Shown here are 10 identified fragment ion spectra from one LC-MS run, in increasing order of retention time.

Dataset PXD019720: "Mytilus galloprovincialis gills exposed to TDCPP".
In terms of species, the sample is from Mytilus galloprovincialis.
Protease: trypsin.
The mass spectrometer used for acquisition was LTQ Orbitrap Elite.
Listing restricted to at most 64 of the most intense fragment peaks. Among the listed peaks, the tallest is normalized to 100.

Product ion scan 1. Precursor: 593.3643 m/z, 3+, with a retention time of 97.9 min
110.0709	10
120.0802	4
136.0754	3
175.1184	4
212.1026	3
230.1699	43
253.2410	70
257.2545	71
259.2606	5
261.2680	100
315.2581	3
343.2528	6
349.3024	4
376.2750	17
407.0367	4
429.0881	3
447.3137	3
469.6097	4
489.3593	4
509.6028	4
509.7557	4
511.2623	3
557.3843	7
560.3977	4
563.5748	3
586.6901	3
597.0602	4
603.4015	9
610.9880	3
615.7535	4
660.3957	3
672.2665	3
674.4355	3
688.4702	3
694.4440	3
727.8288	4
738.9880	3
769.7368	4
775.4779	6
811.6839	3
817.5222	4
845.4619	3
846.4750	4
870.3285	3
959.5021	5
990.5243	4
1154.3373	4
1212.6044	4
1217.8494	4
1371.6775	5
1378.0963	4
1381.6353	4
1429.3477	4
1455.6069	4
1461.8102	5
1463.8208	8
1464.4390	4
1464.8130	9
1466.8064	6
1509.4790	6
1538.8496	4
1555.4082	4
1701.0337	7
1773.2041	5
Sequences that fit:
1. (+229.16)-TK(+229.16)EWTANLK(+229.16) | 90%
Explained intensity: 16%
Organism: Mytilus galloprovincialis
Stretches of unproven order: T1-K2
Fragment ions: {"230.1699": "whole tag", "376.2750": "y1", "489.3593": "y2", "603.4015": "y3", "674.4355": "y4", "688.4702": "b2", "775.4779": "y5", "817.5222": "b3"}

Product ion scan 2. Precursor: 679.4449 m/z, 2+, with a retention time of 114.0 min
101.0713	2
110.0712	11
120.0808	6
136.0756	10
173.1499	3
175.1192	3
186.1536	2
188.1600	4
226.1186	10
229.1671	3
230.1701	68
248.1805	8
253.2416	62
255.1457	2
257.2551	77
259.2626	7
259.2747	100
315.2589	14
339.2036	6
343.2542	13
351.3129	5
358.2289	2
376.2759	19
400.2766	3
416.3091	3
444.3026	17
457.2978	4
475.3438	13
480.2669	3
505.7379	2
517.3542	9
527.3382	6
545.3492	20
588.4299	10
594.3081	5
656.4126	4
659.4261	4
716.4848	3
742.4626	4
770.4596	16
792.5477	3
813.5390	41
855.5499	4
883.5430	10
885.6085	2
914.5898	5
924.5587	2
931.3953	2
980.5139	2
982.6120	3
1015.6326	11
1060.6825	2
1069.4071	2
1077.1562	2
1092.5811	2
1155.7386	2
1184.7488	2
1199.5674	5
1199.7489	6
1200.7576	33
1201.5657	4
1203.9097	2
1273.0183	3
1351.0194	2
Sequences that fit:
1. (+229.16)-LTTPQIVK(+229.16) | 99%
Explained intensity: 41%
Organism: Mytilus galloprovincialis
Stretches of unproven order: none
Fragment ions: {"101.0713": "immonium Q", "230.1701": "whole tag", "315.2589": "a1", "339.2036": "int. PQI", "343.2542": "b1", "376.2759": "y1", "416.3091": "a2", "444.3026": "b2", "475.3438": "y2", "517.3542": "a3", "527.3382": "b3-H2O", "545.3492": "b3", "588.4299": "y3", "716.4848": "y4", "742.4626": "a5", "770.4596": "b5", "813.5390": "y5", "855.5499": "a6", "883.5430": "b6", "914.5898": "y6", "982.6120": "b7", "1015.6326": "y7"}

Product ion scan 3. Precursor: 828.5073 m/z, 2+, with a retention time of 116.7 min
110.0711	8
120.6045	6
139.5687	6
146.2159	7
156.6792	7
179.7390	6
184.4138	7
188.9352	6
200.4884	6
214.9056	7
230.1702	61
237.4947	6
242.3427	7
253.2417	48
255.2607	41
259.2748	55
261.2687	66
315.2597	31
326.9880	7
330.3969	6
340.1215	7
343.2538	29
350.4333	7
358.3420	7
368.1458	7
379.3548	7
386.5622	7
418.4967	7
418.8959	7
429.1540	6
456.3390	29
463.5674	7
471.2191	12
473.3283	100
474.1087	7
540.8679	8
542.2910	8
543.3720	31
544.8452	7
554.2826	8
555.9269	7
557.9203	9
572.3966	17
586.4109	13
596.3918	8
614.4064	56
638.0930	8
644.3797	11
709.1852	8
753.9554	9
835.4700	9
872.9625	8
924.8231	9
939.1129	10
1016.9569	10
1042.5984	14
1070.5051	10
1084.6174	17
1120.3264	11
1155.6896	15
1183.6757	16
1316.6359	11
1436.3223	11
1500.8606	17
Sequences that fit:
1. (+229.16)-ILSAPTGTNVPK(+229.16) | 99%
Explained intensity: 41%
Organism: Mytilus galloprovincialis
Stretches of unproven order: P5-N9, P11-K12
Fragment ions: {"230.1702": "whole tag", "315.2597": "a1", "343.2538": "b1", "456.3390": "b2", "471.2191": "int. PTGTN", "473.3283": "y2", "543.3720": "b3", "572.3966": "y3", "586.4109": "a4", "596.3918": "b4-H2O", "614.4064": "b4", "1042.5984": "y8", "1084.6174": "b9"}

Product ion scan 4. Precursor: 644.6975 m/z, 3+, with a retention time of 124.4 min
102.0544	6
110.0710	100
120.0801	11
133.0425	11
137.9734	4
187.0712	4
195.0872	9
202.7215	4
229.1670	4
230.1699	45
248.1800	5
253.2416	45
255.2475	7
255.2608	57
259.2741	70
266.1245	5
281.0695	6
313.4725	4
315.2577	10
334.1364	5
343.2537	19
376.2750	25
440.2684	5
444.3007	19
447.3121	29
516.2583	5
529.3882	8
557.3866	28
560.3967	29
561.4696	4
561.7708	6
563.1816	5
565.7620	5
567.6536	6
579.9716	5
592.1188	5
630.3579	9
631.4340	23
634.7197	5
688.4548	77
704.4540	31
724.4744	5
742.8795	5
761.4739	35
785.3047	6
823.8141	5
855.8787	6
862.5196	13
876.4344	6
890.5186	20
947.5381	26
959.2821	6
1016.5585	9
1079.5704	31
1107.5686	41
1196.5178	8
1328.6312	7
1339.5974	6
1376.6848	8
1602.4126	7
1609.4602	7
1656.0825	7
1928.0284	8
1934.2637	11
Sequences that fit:
1. (+229.16)-ITIFGEGC(+57.02)HGALAK(+229.16) | 99%
Explained intensity: 63%
Organism: Mytilus galloprovincialis
Stretches of unproven order: none
Fragment ions: {"102.0544": "immonium E", "110.0710": "immonium H", "120.0801": "immonium F", "133.0425": "immonium C(cam)", "187.0712": "int. GE", "195.0872": "int. HG", "230.1699": "whole tag", "266.1245": "int. HGA", "315.2577": "a1", "334.1364": "int. FGE", "343.2537": "b1", "376.2750": "y1", "444.3007": "b2", "447.3121": "y2", "529.3882": "a3", "557.3866": "b3", "560.3967": "y3", "631.4340": "y4", "688.4548": "y5", "704.4540": "b4", "761.4739": "b5", "862.5196": "a6", "890.5186": "b6", "947.5381": "b7", "1079.5704": "a8", "1107.5686": "b8"}

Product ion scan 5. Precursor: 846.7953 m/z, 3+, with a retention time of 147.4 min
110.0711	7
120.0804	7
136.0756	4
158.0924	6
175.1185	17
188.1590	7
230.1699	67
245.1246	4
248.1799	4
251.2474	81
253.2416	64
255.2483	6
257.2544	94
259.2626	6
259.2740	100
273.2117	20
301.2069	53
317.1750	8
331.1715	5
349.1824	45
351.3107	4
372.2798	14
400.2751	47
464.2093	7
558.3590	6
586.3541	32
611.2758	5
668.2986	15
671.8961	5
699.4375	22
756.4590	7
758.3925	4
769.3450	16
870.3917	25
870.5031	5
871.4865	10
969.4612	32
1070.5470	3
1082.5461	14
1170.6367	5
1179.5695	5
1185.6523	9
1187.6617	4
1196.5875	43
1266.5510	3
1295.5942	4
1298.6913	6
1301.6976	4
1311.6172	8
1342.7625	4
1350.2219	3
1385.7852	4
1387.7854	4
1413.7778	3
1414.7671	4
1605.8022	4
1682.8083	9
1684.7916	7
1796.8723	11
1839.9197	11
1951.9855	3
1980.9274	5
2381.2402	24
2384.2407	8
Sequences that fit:
1. (+229.16)-AVWLGNK(+229.16)DNIVTTGFDSSR | 99%
Explained intensity: 51%
Organism: Mytilus galloprovincialis
Stretches of unproven order: none
Fragment ions: {"120.0804": "immonium F", "158.0924": "y1-NH3", "175.1185": "y1", "230.1699": "whole tag", "245.1246": "y2-NH3", "273.2117": "a1", "301.2069": "b1", "331.1715": "y3-H2O", "349.1824": "y3", "372.2798": "a2", "400.2751": "b2", "464.2093": "y4", "558.3590": "a3", "586.3541": "b3", "611.2758": "y5", "668.2986": "y6", "671.8961": "b8 2+", "699.4375": "b4", "756.4590": "b5", "769.3450": "y7", "870.3917": "y8", "870.5031": "b6", "969.4612": "y9", "1082.5461": "y10", "1179.5695": "y11-NH3", "1196.5875": "y11", "1311.6172": "y12", "1839.9197": "y15"}

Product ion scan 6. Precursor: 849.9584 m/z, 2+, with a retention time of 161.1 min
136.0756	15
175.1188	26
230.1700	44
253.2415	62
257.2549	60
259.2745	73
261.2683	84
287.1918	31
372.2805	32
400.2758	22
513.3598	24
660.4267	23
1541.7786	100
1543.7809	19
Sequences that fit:
1. (+229.16)-GILFYC(+57.02)ITPTER | 90%
Explained intensity: 35%
Organism: Mytilus galloprovincialis
Stretches of unproven order: Y5-E11
Fragment ions: {"136.0756": "immonium Y", "175.1188": "y1", "230.1700": "whole tag", "287.1918": "b1", "372.2805": "a2", "400.2758": "b2", "513.3598": "b3", "660.4267": "b4"}

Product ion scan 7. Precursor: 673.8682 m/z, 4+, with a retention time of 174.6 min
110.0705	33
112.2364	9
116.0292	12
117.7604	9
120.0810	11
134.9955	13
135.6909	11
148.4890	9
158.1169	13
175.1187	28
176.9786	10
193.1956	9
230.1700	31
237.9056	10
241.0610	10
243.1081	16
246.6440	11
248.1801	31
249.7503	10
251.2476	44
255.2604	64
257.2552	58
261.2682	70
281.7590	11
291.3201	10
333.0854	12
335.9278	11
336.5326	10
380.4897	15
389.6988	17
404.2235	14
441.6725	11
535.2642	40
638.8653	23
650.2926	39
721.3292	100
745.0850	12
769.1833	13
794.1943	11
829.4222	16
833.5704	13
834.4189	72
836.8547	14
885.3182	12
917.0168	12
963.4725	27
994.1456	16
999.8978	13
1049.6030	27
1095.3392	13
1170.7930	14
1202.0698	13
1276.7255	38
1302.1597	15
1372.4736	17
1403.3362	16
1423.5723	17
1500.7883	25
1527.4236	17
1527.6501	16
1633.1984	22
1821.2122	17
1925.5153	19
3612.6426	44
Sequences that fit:
1. (+229.16)-K(+229.16)AEFDINVLNQQLADMTQR | 90%
Explained intensity: 30%
Organism: Mytilus galloprovincialis
Stretches of unproven order: K1-D5, I6-N7, V8-Q12, T17-Q18
Fragment ions: {"120.0810": "immonium F", "175.1187": "y1", "230.1700": "whole tag", "404.2235": "y3", "535.2642": "y4", "638.8653": "b7 2+", "650.2926": "y5", "721.3292": "y6", "834.4189": "y7", "1049.6030": "b5", "1276.7255": "b7"}

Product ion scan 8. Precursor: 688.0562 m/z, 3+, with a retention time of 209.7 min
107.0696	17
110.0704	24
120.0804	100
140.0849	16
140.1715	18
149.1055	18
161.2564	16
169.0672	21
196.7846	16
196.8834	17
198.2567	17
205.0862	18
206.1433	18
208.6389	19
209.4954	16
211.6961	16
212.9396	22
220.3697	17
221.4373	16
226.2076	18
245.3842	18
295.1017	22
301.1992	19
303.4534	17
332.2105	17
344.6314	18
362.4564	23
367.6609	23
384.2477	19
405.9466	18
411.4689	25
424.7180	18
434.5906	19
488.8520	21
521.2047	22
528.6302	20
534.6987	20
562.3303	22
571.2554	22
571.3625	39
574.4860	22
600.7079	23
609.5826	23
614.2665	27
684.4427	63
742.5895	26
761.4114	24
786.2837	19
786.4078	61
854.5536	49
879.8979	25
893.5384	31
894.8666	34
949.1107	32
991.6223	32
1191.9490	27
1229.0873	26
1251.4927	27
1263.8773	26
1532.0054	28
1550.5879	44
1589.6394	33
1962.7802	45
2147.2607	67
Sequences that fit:
1. (+229.16)-EVILIGFFQPNDALTR | 90%
Explained intensity: 19%
Organism: Mytilus galloprovincialis
Stretches of unproven order: E1-I3, I5-G6, F7-Q9, P10-R16
Fragment ions: {"120.0804": "immonium F", "571.3625": "b3", "684.4427": "b4", "786.4078": "y7", "854.5536": "b6"}

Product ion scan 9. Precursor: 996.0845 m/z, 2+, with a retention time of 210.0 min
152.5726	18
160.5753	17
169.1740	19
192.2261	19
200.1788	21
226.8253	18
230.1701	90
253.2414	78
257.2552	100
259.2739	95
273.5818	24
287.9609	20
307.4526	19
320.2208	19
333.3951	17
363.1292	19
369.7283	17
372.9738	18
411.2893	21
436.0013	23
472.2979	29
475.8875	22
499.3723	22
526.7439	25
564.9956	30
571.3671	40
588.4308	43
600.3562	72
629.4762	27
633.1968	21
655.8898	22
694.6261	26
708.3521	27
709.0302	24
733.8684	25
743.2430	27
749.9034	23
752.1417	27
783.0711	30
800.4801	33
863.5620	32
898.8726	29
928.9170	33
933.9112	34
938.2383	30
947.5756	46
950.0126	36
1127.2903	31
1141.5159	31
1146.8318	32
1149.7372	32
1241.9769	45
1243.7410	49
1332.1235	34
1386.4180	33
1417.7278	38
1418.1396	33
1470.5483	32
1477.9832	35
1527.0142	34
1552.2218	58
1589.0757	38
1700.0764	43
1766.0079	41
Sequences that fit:
1. (+229.16)-IEQISPFPFDLVK(+229.16) | 90%
Explained intensity: 15%
Organism: Mytilus galloprovincialis
Stretches of unproven order: I1-E2, I4-S5, P6-F7, P8-D10, L11-K13
Fragment ions: {"230.1701": "whole tag", "472.2979": "b2", "588.4308": "y3", "600.3562": "b3", "800.4801": "b5", "947.5756": "y6"}

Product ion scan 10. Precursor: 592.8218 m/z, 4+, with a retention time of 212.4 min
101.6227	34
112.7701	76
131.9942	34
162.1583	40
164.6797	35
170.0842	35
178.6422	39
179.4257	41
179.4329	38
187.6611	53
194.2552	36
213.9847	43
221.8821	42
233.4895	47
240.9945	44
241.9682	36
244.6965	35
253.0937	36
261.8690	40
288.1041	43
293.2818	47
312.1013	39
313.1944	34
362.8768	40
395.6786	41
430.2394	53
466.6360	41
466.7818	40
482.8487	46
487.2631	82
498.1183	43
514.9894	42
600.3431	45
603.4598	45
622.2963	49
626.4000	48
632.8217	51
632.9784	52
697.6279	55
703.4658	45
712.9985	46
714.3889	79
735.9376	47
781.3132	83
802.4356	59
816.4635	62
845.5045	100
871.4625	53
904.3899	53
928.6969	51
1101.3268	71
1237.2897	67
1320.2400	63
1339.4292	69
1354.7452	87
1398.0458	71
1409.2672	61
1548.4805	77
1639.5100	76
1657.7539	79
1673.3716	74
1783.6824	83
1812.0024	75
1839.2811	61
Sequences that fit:
1. (+229.16)-QINFIHDVVDMLNIGPGTR | 90%
Explained intensity: 11%
Stretches of unproven order: Q1-I5, H6-L12, P16-R19
Fragment ions: {"430.2394": "y4", "487.2631": "y5", "600.3431": "y6", "714.3889": "y7", "845.5045": "b5"}